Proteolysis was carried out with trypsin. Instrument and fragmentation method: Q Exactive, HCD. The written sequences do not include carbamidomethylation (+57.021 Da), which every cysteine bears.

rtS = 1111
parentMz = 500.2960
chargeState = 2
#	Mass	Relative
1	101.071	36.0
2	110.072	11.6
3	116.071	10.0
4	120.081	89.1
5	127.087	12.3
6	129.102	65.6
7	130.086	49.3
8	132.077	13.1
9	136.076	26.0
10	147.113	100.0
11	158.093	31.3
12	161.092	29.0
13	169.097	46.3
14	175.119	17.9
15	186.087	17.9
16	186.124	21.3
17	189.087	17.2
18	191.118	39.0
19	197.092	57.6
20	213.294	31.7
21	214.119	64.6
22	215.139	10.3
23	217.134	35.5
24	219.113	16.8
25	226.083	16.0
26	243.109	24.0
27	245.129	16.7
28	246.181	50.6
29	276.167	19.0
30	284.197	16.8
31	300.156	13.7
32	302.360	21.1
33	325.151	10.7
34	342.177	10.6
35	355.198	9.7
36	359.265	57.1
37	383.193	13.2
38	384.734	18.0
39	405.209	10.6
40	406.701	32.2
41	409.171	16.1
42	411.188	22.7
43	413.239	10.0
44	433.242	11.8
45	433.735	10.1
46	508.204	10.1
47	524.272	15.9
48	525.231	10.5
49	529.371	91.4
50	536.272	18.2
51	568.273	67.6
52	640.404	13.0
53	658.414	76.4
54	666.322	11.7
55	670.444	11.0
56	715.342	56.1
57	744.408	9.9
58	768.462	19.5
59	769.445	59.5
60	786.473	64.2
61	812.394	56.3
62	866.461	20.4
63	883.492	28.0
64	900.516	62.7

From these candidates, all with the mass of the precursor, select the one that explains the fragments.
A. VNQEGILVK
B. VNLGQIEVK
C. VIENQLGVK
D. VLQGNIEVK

A, sequence VNQEGILVK. Number of matched b and y ions: 9 for A, 5 for B, 3 for C and 3 for D.

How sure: very strong
Interpreted peaks:
Q immonium: 101.071
y1-H2O: 129.102
y1-NH3: 130.086
y1: 147.113
a2: 186.124
b2-NH3: 197.092
b2: 214.119
internal NQ: 243.109
y2: 246.181
internal GIL: 284.197
internal EGI: 300.156
b3-NH3: 325.151
b3: 342.177
y3: 359.265
y7-H2O 2+: 384.734
internal EGIL: 413.239
y5: 529.371
y6-H2O: 640.404
y6: 658.414
y7-H2O: 768.462
y7-NH3: 769.445
y7: 786.473
y8-NH3: 883.492
y8: 900.516